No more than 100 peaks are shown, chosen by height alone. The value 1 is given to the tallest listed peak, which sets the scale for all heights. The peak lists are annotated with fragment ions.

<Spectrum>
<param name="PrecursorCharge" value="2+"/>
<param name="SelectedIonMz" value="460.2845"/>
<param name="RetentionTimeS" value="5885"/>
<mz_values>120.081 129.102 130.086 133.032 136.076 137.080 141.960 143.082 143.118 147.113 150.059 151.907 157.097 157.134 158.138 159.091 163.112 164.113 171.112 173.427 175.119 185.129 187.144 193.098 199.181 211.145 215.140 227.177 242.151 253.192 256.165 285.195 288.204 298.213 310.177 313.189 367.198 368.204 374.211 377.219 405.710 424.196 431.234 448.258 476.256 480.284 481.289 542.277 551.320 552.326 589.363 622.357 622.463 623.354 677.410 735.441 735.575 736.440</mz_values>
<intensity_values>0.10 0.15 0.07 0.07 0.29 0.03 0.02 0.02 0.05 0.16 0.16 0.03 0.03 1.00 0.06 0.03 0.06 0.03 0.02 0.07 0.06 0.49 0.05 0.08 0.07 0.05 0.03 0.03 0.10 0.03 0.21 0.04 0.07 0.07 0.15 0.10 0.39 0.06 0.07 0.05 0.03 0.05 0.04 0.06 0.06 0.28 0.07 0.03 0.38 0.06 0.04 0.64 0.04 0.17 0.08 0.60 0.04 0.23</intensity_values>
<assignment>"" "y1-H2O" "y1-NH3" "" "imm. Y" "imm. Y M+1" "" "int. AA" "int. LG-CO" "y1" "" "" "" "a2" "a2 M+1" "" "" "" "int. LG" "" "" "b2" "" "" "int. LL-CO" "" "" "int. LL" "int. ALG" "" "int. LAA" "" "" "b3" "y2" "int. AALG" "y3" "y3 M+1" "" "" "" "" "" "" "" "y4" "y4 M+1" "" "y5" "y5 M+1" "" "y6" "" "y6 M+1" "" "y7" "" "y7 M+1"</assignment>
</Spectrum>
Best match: ALLAALGYK, 99%
Modifications: none
Chemical formula: C44H74N10O11
Matched intensity: 79%
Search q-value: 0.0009
Measured neutral mass: 918.554 Da
Termini: one end was not made by the enzyme

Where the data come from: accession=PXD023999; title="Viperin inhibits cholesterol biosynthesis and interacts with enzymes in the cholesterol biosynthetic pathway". The analysed material came from Homo sapiens. The protease used was trypsin. Spectra were recorded on Orbitrap Fusion using HCD fragmentation.